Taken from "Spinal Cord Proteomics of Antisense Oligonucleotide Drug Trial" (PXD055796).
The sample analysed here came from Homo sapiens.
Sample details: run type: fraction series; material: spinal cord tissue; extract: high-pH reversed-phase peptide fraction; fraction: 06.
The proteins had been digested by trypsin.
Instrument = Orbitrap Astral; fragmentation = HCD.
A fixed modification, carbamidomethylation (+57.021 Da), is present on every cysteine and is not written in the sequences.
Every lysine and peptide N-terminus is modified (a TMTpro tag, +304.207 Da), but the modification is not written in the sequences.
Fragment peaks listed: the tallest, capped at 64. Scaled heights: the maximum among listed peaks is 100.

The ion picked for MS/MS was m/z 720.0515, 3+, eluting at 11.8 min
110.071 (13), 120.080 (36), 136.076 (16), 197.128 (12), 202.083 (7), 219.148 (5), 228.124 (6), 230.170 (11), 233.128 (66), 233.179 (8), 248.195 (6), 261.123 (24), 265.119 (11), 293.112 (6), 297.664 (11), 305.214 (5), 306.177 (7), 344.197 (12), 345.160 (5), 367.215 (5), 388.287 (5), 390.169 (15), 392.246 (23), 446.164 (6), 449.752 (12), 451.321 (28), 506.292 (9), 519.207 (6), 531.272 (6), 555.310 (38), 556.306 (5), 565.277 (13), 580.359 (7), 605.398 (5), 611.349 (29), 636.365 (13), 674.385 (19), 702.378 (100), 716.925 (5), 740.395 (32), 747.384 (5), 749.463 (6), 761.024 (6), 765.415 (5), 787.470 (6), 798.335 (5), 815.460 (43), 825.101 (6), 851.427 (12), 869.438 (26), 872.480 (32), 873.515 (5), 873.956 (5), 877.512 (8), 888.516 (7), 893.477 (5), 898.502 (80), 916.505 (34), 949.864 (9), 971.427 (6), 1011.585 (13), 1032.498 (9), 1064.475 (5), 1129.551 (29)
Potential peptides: {"SYFLTIPYEECK": "confident, 99%"}
Modified residues: only the fixed ones; Chemical formula: C88[13C]14H154N16[15N]4O28S; Error: +0.6 ppm; Matched intensity: 73%; Cleavages seen: 11 of 11; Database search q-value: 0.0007
What each peak is:
120.080 imm. F
136.076 imm. Y
233.128 PY-CO internal
261.123 PY internal
265.119 YE-CO internal
293.112 YE internal
297.664 y(2)-NH3²⁺
305.214 cleaved tag
306.177 y(2)²⁺
390.169 PYE internal
392.246 b(1)
451.321 y(1)
519.207 PYEE internal
555.310 b(2)
565.277 y(6)²⁺
611.349 y(2)
674.385 a(3)
702.378 b(3)
740.395 y(3)
787.470 a(4)
815.460 b(4)
851.427 y(4)-H2O
869.438 y(4)
888.516 a(5)
898.502 b(5)-H2O
916.505 b(5)
1011.585 b(6)-H2O
1032.498 y(5)
1129.551 y(6)